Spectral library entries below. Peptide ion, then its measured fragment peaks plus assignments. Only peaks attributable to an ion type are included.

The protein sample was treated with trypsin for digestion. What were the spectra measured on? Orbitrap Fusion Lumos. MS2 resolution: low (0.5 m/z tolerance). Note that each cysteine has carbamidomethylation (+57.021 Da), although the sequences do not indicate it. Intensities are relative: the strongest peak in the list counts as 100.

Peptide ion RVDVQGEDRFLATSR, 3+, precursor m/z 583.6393
371.28 : 30.0 "b3"
425.93 : 54.8 "y7(2+)"
434.33 : 14.1 "y4"
483.52 : 93.2 "y8(2+)"
528.43 : 28.8 "b9(2+)"
547.35 : 16.6 "y5"
640.47 : 17.2 "y11(2+)"
658.45 : 15.4 "b11(2+)"
690.06 : 100.0 "y12(2+)"
694.45 : 46.7 "y6"
744.60 : 31.2 "b13(2+)"
747.41 : 26.7 "y13(2+)"
784.43 : 56.5 "b7"
787.87 : 24.6 "b14(2+) or y14-H2O(2+)"
899.51 : 34.7 "b8"
1037.56 : 23.0 "b9-H2O"
How sure: very strong

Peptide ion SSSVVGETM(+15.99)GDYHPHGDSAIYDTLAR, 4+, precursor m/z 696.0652
244.13 : 15.2 "b3-H2O"
343.22 : 14.9 "b4-H2O"
460.28 : 24.6 "y4 or b5"
575.37 : 30.3 "y5"
679.42 : 14.3 "y18(3+)"
712.96 : 33.0 "y19(3+)"
738.48 : 53.9 "y6"
747.62 : 21.6 "b8"
808.00 : 41.4 "y22(3+)"
851.44 : 18.3 "y7"
858.57 : 16.9 "y15(2+)"
944.26 : 100.0 "y17(2+)"
1018.17 : 35.3 "y18(2+)"
1068.70 : 39.2 "y19(2+)"
1161.70 : 37.0 "b22(2+) or y21(2+)"
1181.68 : 14.8 "y11"
1415.75 : 24.2 "y13"
How sure: very strong

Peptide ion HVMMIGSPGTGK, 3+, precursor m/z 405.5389
209.13 : 15.1 "a2"
230.25 : 32.0 "y5(2+)"
237.18 : 28.9 "b2"
305.25 : 11.9 "y3"
326.31 : 16.4 "b6-H2O(2+)"
362.25 : 23.6 "y4"
368.19 : 65.7 "b3"
427.33 : 16.0 "b8(2+)"
441.26 : 20.7 "y5-H2O"
459.30 : 100.0 "y5"
499.23 : 85.6 "b4"
546.25 : 15.5 "y6"
585.37 : 40.3 "y7-H2O"
603.33 : 53.9 "y7"
669.38 : 16.8 "b6"
698.44 : 20.6 "y8-H2O"
How sure: very strong

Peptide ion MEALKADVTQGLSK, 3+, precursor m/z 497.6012
233.19 : 26.8 "a2"
234.17 : 9.7 "y2"
261.15 : 15.9 "b2"
404.24 : 15.5 "y4"
523.96 : 45.4 "y10(2+)"
532.39 : 9.2 "y5"
555.34 : 16.3 "b5-H2O"
580.46 : 21.1 "y11(2+)"
616.09 : 96.9 "y12(2+)"
633.46 : 34.6 "y6"
671.60 : 52.0 "y13-H2O(2+)"
680.63 : 100.0 "y13(2+)"
732.53 : 17.8 "y7"
759.43 : 8.2 "b7"
847.47 : 29.5 "y8"
918.53 : 73.3 "y9"
1046.69 : 20.0 "y10"
How sure: very strong

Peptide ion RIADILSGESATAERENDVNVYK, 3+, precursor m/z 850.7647
310.26 : 13.2 "y2"
456.31 : 10.7 "b4"
569.41 : 6.9 "b5"
622.37 : 7.8 "y5"
682.47 : 7.0 "b6"
769.57 : 4.4 "b7"
786.19 : 7.5 "b15(2+)"
844.85 : 18.7 "parent-H2O(3+)"
955.73 : 15.8 "b9 or b18-H2O(2+)"
965.23 : 63.6 "b18(2+)"
1014.75 : 19.7 "b19(2+)"
1048.31 : 14.4 "y19(2+)"
1071.77 : 100.0 "b20(2+)"
1112.88 : 12.9 "b21-NH3(2+)"
1121.30 : 64.2 "b21(2+)"
1188.78 : 15.5 "y22-H2O(2+)"
1202.93 : 40.7 "b22(2+)"
1414.76 : 4.5 "b14"
How sure: very strong